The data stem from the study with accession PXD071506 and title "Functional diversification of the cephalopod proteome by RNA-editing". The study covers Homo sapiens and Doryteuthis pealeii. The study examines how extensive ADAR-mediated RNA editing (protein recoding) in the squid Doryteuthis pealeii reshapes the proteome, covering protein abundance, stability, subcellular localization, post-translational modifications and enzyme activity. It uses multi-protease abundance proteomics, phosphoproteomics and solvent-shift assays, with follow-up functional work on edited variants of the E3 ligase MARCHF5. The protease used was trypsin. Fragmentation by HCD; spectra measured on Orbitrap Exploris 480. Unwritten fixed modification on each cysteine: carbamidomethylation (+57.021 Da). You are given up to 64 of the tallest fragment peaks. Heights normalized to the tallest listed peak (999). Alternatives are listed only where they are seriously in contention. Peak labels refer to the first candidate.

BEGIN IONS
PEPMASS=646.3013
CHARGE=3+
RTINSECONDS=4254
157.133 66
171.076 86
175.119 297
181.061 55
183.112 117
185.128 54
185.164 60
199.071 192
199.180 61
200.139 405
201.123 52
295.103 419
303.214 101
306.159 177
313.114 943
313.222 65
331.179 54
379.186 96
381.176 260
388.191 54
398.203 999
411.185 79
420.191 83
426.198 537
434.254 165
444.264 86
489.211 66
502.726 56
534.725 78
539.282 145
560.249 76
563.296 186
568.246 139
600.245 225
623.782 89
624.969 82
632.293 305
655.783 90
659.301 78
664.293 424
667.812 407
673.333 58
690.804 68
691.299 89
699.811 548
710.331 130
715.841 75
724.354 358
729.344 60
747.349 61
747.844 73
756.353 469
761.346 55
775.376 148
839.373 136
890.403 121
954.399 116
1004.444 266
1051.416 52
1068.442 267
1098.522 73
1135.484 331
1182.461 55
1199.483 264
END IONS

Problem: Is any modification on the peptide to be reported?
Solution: Reportable modification: yes; cyclisation to pyroglutamate on the N-terminus and oxidation on M12.

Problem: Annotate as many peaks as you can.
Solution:
mz,ion
175.12,y_1+ +R
306.16,y_2+ +M
434.25,y_3+ +K
563.30,y_4+ +E
710.33,y_5+ +M(ox)
839.37,y_6+ +E
420.19,y_6++
954.40,y_7+ +D
1068.44,y_8+ +N
534.73,y_8++
1199.48,y_9+ +M
600.25,y_9++
664.29,y_10++ +K
699.81,y_11++ +A
756.35,y_12++ +L
199.07,b_2+ +(pyro)-QS
313.11,b_3+ +N
426.20,b_4+ +I
539.28,b_5+ +L
1098.52,b_10+
775.38,y_6-CH4SO+
388.19,y_6-CH4SO++
411.19,y_6-H2O++
890.40,y_7-CH4SO+
1004.44,y_8-CH4SO+
1051.42,y_8-NH3+
502.73,y_8-CH4SO++
1135.48,y_9-CH4SO+
1182.46,y_9-NH3+
568.25,y_9-CH4SO++
632.29,y_10-CH4SO++
655.78,y_10-NH3++
667.81,y_11-CH4SO++
690.80,y_11-H2O++
691.30,y_11-NH3++
724.35,y_12-CH4SO++
747.35,y_12-H2O++
747.84,y_12-NH3++
181.06,b_2-H2O+
295.10,b_3-H2O+
171.08,a_2+
398.20,a_4+
624.97,p-CH4SO+++
157.13,internal-LA-CO
185.13,internal-LA
200.14,internal-AK
313.22,internal-LAK
331.18,internal-AKM
444.26,internal-LAKM
489.21,internal-KMND

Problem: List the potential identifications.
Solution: (pyro)-QSNILAKMNDEM(ox)EKMR [99%]